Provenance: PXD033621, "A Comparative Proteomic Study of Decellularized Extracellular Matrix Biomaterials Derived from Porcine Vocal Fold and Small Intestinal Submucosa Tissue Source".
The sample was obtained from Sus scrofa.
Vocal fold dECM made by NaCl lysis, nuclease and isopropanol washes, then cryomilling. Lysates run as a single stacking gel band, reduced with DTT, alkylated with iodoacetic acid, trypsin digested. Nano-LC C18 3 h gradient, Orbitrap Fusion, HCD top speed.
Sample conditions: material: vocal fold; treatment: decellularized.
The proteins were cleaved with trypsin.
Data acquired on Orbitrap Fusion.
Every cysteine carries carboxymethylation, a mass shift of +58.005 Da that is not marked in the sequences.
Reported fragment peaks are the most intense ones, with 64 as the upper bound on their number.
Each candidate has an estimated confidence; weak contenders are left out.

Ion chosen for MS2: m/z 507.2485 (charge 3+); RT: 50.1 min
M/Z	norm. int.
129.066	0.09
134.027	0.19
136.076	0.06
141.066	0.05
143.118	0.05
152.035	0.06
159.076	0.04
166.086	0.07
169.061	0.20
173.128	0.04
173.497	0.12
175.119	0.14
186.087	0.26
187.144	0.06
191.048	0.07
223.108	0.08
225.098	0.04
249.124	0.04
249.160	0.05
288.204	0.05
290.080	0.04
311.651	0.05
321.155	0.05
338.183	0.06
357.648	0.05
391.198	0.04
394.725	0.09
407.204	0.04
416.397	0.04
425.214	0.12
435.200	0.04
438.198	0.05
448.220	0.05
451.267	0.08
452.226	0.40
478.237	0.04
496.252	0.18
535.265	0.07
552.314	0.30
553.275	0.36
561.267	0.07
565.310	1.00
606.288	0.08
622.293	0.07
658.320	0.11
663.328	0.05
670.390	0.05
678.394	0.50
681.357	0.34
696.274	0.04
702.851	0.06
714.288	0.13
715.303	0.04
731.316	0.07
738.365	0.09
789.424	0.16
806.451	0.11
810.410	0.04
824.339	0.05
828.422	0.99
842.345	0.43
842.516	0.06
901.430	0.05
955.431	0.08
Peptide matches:
#1 HSSLAGCQIINYR [99%]
Mods: only the fixed ones; Calculated monoisotopic mass: 1518.7249 Da; Error: -0.8 ppm; Bond coverage: 10 of 12; Measured neutral mass: 1518.724 Da; Residues the ladder does not order: H1-S2, S3-L4
Ions assigned: 129.066 [internal AG]; 136.076 [Y immonium]; 175.119 [y1]; 225.098 [b2]; 290.080 [internal CQ]; 321.155 [y2-NH3]; 338.183 [y2]; 357.648 [b7(2+)]; 391.198 [internal INY]; 407.204 [b4-H2O]; 425.214 [b4]; 435.200 [y3-NH3]; 452.226 [y3]; 478.237 [b5-H2O]; 496.252 [b5]; 535.265 [b6-H2O]; 553.275 [b6]; 565.310 [y4]; 678.394 [y5]; 696.274 [b7-H2O]; 714.288 [b7]; 789.424 [y6-NH3]; 806.451 [y6]; 824.339 [b8-H2O]; 842.345 [b8]; 955.431 [b9]